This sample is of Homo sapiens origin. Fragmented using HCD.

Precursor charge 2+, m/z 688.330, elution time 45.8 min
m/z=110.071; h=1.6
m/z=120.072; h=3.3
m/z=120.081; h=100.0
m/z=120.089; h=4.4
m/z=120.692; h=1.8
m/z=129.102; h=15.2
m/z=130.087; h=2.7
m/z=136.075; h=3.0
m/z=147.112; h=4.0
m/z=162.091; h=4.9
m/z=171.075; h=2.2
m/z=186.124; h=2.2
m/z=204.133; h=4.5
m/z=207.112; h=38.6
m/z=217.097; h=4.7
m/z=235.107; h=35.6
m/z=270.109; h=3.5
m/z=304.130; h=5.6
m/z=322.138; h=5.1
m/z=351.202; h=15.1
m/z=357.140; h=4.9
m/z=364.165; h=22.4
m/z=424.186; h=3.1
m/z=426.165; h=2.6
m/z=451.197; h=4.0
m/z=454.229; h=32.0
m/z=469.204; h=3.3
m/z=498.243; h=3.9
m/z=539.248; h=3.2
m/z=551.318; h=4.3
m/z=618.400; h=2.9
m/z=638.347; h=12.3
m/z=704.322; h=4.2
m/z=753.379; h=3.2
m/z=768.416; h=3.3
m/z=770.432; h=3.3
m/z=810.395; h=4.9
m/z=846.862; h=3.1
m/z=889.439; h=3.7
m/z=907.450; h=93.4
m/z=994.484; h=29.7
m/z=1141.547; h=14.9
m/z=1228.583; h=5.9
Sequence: FSFSPGN[+0.9840]SSLFGK
ID confidence: 99%
Elemental formula: C64H90N14O20; Protein match: Nuclear pore complex protein Nup50 (NUP50, Q9UKX7); Measured neutral mass: 1374.645 Da; Residues the ladder does not order: S9-L10
Fragment matches: 120.081 (imm. F); 907.450 (y9); 207.112 (a2); 235.107 (b2); 454.229 (y9++); 994.484 (y10); 364.165 (b3-H2O); 129.102 (y1-H2O); 351.202 (y3); 1141.547 (y11); 638.347 (y6); 1228.583 (y12); 304.130 (int. SFS-H2O); 322.138 (int. SFS); 357.140 (int. SPGN[+0.9840]); 810.395 (y8); 217.097 (b2-H2O); 204.133 (y2); 551.318 (y5); 147.112 (y1); 451.197 (b4-H2O); 889.439 (y9-H2O); 270.109 (int. PGN[+0.9840]); 469.204 (b4); 753.379 (y7); 130.087 (y1-NH3); 186.124 (y2-H2O)